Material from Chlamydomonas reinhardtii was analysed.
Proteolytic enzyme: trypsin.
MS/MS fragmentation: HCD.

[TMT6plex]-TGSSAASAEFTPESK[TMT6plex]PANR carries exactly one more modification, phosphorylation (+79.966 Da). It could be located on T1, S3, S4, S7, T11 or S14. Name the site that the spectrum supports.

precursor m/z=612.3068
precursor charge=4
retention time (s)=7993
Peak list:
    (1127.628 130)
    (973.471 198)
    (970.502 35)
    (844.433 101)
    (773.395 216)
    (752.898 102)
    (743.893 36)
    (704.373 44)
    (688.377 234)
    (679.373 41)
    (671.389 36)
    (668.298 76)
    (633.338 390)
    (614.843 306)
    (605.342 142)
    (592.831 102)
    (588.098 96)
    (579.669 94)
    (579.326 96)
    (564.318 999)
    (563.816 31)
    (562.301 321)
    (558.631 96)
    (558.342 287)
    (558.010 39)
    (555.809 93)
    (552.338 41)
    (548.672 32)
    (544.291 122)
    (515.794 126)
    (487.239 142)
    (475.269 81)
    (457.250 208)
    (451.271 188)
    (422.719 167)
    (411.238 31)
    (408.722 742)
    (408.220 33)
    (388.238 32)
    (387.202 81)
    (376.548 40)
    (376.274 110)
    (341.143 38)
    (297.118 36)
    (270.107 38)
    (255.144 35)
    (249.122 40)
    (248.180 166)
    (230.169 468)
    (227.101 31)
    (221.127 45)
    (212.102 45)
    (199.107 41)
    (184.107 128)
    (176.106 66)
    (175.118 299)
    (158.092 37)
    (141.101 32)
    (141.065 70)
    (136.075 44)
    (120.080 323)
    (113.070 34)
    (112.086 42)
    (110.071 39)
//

The position is S7, as in [TMT6plex]-TGSSAAS[Phospho]AEFTPESK[TMT6plex]PANR. b(4)+ at 562.301, b(5)+ at 633.338 and b(6)+ at 704.373: consistent with S7, not with S4. Fits S7, not S3: b(3)+ at 475.269, b(4)+ at 562.301 and b(5)+ at 633.338. S7 fits y(9)++ at 614.843, y(10)++ at 688.377 and y(11)++ at 752.898; the alternative, T11, fails to.

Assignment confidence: very strong
Peak assignments:
- 112.086: Imm-R-NH3
- 120.080: Imm-F
- 158.092: y(1)-NH3+
- 175.118: y(1)+
- 199.107: TP internal
- 221.127: FT-CO internal
- 227.101: PE internal
- 230.169: tag ion
- 249.122: FT internal
- 376.548: y(8)+++
- 388.238: b(2)+
- 451.271: y(6)++
- 457.250: y(4)+
- 475.269: b(3)+
- 515.794: y(7)++
- 544.291: b(4)-H2O+
- 555.809: y(8)-NH3++
- 562.301: b(4)+
- 564.318: y(8)++
- 605.342: a(5)+
- 614.843: y(9)++
- 633.338: b(5)+
- 671.389: PESK[TMT6plex] internal
- 679.373: y(10)-H2O++
- 688.377: y(10)++
- 704.373: b(6)+
- 743.893: y(11)-H2O++
- 752.898: y(11)++
- 773.395: b(7)-H3PO4+
- 844.433: b(8)-H3PO4+
- 973.471: b(9)-H3PO4+
- 1127.628: y(8)+